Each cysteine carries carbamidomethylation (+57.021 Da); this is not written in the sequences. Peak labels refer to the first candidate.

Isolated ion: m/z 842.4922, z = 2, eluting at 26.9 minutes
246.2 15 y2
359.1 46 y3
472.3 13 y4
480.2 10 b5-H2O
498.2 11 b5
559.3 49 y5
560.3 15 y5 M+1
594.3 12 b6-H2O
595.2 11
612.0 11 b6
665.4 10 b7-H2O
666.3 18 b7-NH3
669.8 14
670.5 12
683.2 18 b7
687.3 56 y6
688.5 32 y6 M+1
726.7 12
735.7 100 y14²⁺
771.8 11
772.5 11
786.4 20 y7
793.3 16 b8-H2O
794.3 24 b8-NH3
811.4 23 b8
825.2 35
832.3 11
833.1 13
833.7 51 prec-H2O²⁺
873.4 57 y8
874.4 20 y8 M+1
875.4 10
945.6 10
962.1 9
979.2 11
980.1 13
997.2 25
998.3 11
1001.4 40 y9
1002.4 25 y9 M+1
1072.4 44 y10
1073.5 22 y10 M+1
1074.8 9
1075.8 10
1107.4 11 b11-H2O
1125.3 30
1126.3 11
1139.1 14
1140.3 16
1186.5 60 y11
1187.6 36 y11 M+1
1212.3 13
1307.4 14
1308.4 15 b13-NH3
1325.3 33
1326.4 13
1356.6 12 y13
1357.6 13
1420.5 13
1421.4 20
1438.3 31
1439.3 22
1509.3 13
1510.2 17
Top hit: TLLGLNAQSVQSLLAR 99%
Modifications: none | Formula: C73H130N22O23 | Theoretical neutral mass: 1682.9679 Da | Matched intensity: 64% | Bonds covered: 12 of 15 | Observed mass: 1682.970 Da

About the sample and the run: Digestion enzyme: trypsin. These spectra were measured on LTQ Orbitrap. Fragment m/z values are accurate only to about 0.5.